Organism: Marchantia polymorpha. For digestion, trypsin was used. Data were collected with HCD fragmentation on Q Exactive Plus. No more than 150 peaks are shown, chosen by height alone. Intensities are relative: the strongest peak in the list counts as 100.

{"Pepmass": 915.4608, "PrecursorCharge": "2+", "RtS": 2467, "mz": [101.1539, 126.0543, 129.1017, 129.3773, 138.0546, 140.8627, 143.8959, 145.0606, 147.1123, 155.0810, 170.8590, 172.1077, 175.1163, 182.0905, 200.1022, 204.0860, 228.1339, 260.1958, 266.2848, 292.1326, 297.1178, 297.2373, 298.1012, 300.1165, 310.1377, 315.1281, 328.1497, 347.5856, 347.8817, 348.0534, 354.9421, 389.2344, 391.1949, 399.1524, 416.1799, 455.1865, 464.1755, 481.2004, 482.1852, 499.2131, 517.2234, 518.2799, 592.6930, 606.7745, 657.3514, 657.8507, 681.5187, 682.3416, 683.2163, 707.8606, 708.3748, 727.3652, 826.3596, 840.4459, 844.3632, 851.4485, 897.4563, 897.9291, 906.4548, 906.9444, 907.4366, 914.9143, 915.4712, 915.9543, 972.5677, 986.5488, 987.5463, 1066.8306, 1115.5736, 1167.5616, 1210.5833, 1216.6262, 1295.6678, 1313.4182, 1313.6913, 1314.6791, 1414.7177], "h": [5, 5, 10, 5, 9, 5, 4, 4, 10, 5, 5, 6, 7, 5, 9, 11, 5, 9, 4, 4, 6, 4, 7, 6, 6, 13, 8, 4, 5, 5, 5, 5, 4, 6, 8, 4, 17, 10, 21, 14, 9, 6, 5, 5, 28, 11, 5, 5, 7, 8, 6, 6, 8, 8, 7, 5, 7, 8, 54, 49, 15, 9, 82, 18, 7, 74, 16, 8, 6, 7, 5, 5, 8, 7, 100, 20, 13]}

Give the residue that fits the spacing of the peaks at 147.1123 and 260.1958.
Delta = 113.0835; match: leucine or isoleucine (L/I) (residue mass 113.0841).

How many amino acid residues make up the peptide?
17 residues long.

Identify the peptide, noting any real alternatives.
QADTTPTEPGSVKEEIK - 99%

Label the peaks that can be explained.
y1 at 147.1123, y2 at 260.1958, y3 at 389.2344, y4 at 518.2799, y9 at 986.5488, y11 at 1216.6262, y12 at 1313.6913, y12^2 at 657.3514, b2 at 200.1022, b3 at 315.1281, b4 at 416.1799, b5 at 517.2234, b8 at 844.3632, y1-18 at 129.1017, y12-18 at 1295.6678, b2-18 at 182.0905, b3-18 at 297.1178, b3-17 at 298.1012, b4-17 at 399.1524, b5-18 at 499.2131, b8-18 at 826.3596, a2 at 172.1077, p-18^2 at 906.4548, p-17^2 at 906.9444, internal GS at 145.0606, internal PG at 155.0810, internal PTE-18 at 310.1377, internal PTE at 328.1497, y12^2 M+1 at 657.8507, y9 M+1 at 987.5463

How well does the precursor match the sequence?
The m/z calculates to 915.4600, so the error is +0.9 ppm.

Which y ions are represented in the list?
y1, y2, y3, y4, y9, y11 and y12.

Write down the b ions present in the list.
b2, b3, b4, b5 and b8.